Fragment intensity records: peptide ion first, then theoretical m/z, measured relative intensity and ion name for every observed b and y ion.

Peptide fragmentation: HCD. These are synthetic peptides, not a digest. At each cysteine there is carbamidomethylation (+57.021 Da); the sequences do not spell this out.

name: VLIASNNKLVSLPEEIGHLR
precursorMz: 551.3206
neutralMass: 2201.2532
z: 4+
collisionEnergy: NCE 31
mz_array: [175.119,213.135,213.160,288.203,298.187,326.244,397.281,420.751,425.262,475.756,477.293,482.283,532.298,535.642,573.656,575.814,595.367,602.667,625.349,626.346,664.041,681.891,701.736,712.399,724.410,802.960,840.494,853.453,859.981,903.497,939.016,950.505,953.578,1063.589,1150.621]
intensity_array: [4.0,2.0,35.0,2.0,1.0,5.0,1.0,2.0,4.0,100.0,3.0,17.0,11.0,2.0,1.0,15.0,8.0,6.0,10.0,9.0,11.0,6.0,2.0,3.0,13.0,2.0,6.0,9.0,2.0,7.0,6.0,58.0,4.0,2.0,6.0]
ion: ["y1","y3(2+)","b2","y2","y5(2+)","b3","b4","b8(2+)","y3","y8(2+)","b9(2+)","y4","y9(2+)","y14(3+)","y15(3+)","y10(2+)","y5","y16(3+)","y11(2+)","y17(3+)","y18(3+)","y12(2+)","y19(3+)","b7","y6","y14(2+)","b8","y7","y15(2+)","y16(2+)","y17(2+)","y8","b9","y9","y10"]

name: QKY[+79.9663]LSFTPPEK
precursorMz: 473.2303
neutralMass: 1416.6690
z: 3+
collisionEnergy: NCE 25
mz_array: [147.113,235.634,286.158,307.141,359.692,373.208,424.191,470.261,474.715,500.190,571.309,613.275,645.312,700.307,718.377,805.409,847.375,948.423]
intensity_array: [3.0,18.0,8.0,1.0,2.0,15.0,3.0,100.0,5.0,1.0,29.0,2.0,2.0,3.0,8.0,5.0,3.0,1.0]
ion: ["y1","y4(2+)","y5(2+)","b4(2+)","y6(2+)","y3","b6(2+)","y4","b7(2+)","b3","y5","b4","y10(2+)","b5","y6","y7","b6","b7"]

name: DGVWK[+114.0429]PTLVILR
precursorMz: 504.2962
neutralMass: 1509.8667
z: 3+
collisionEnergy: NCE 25
mz_array: [173.056,175.119,201.147,250.681,272.124,288.203,350.674,399.201,401.287,406.274,449.725,458.203,500.355,506.267,527.343,613.440,620.382,700.341,714.487,811.540,898.442,1011.526]
intensity_array: [11.0,7.0,3.0,8.0,33.0,15.0,7.0,4.0,60.0,38.0,5.0,11.0,77.0,6.0,20.0,32.0,100.0,29.0,16.0,76.0,12.0,17.0]
ion: ["b2","y1","y3(2+)","y4(2+)","b3","y2","b5(2+)","b6(2+)","y3","y7(2+)","b7(2+)","b4","y4","b8(2+)","y8(2+)","y5","y9(2+)","b5","y6","y7","b7","b8"]

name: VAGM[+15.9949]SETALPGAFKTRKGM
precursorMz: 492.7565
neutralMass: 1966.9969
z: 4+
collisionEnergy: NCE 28
mz_array: [150.058,171.113,228.134,364.871,375.170,402.566,469.766,498.276,546.803,587.982,591.244,592.324,603.345,638.863,689.387,692.292,720.419,763.329,797.424,1092.598]
intensity_array: [1.0,7.0,2.0,20.0,2.0,1.0,2.0,6.0,100.0,2.0,2.0,2.0,12.0,10.0,13.0,2.0,2.0,8.0,2.0,1.0]
ion: ["y1","b2","b3","y10(3+)","b4","y11(3+)","y8(2+)","y9(2+)","y10(2+)","b17(3+)","b6","y5","y11(2+)","y12(2+)","y13(2+)","b7","y6","b8","y15(2+)","y10"]

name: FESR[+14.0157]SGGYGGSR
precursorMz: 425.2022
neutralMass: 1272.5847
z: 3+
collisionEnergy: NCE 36
mz_array: [175.119,262.151,277.118,319.172,376.194,455.728,499.244,539.257,563.765,596.279,653.300,735.342,740.332]
intensity_array: [11.0,3.0,4.0,4.0,24.0,4.0,100.0,5.0,73.0,5.0,11.0,8.0,24.0]
ion: ["y1","y2","b2","y3","y4","y9(2+)","y10(2+)","y5","y11(2+)","y6","y7","b7","y8"]

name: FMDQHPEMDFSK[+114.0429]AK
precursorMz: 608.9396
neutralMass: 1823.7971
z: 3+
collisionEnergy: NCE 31
mz_array: [147.113,218.150,279.116,347.698,394.143,443.182,460.288,547.320,566.215,583.779,652.309,659.261,694.388,716.338,773.851,809.415,839.372,940.456,1069.498,1131.423,1166.551,1303.610]
intensity_array: [13.0,9.0,9.0,3.0,4.0,5.0,9.0,22.0,5.0,26.0,33.0,8.0,19.0,13.0,100.0,18.0,92.0,16.0,7.0,6.0,86.0,3.0]
ion: ["y1","y2","b2","y5(2+)","b3","b7(2+)","y3","y4","b9(2+)","y9(2+)","y10(2+)","b5","y5","y11(2+)","y12(2+)","y6","y13(2+)","y7","y8","b9","y9","y10"]

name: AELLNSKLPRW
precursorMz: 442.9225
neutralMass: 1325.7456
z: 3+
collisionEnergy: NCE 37
mz_array: [201.087,205.097,314.171,350.219,361.198,393.735,450.756,458.251,507.298,563.840,571.335,628.362,699.430,786.462,900.505,1013.589]
intensity_array: [42.0,2.0,3.0,6.0,5.0,11.0,28.0,100.0,19.0,7.0,75.0,2.0,37.0,64.0,78.0,17.0]
ion: ["b2","y1","b3","y5(2+)","y2","y6(2+)","y7(2+)","y3","y8(2+)","y9(2+)","y4","y10(2+)","y5","y6","y7","y8"]